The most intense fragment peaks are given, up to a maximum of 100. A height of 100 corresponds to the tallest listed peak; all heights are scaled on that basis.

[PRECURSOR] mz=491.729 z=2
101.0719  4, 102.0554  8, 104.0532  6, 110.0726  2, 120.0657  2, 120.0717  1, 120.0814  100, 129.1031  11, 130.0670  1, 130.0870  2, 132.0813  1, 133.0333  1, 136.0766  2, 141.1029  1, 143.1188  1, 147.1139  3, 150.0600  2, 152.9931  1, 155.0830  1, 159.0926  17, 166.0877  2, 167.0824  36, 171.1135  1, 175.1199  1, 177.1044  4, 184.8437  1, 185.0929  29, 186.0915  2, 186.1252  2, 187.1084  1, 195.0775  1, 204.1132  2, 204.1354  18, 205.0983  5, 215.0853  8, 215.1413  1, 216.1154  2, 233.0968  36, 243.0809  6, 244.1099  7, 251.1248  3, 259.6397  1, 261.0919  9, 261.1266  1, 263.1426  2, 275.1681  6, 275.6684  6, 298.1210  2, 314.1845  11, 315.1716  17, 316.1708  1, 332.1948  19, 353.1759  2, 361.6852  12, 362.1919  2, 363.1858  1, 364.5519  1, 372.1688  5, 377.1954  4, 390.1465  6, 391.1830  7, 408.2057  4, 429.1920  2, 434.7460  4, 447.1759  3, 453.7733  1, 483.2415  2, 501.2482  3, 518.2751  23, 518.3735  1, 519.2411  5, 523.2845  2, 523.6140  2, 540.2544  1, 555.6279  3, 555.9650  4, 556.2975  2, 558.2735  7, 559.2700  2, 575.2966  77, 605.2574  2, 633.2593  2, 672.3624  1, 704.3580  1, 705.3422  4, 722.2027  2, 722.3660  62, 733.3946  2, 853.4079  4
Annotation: 147.1139 (y1 +K); 204.1354 (y2 +G); 332.1948 (y3 +Q); 518.2751 (y4 +W); 259.6397 (y4(2+)); 575.2966 (y5 +G); 722.3660 (y6 +F); 361.6852 (y6(2+)); 853.4079 (y7 +M); 261.0919 (b2 +EM); 129.1031 (y1-18); 130.0870 (y1-17); 186.1252 (y2-18); 187.1084 (y2-17); 314.1845 (y3-18); 315.1716 (y3-17); 501.2482 (y4-17); 251.1248 (y4-17(2+)); 558.2735 (y5-17); 705.3422 (y6-17); 353.1759 (y6-17(2+)); 243.0809 (b2-18); 390.1465 (b3-18); 447.1759 (b4-18); 102.0554 (a1); 233.0968 (a2); 177.1044 (internal FG-28); 205.0983 (internal FG); 216.1154 (internal GW-28); 244.1099 (internal GW); 372.1688 (internal GWQ); 429.1920 (internal GWQG); 519.2411 (internal FGWQ); 101.0719 (imm Q); 104.0532 (imm M); 120.0814 (imm F); 159.0926 (imm W)
Sequences that fit:
1. EMFGWQGK (prob. 99%)
Mods: none | Calculated mass: 981.4378 Da | Cleavages seen: 7 of 7 | Neutral mass: 981.443 Da | Order not fixed by the main ion series: none

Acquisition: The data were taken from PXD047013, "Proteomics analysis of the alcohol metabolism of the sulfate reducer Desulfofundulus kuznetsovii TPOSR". Organism of origin: Desulfofundulus sp. TPOSR. Digested with trypsin. MS instrument: Orbitrap Exploris 480 | fragmentation: HCD.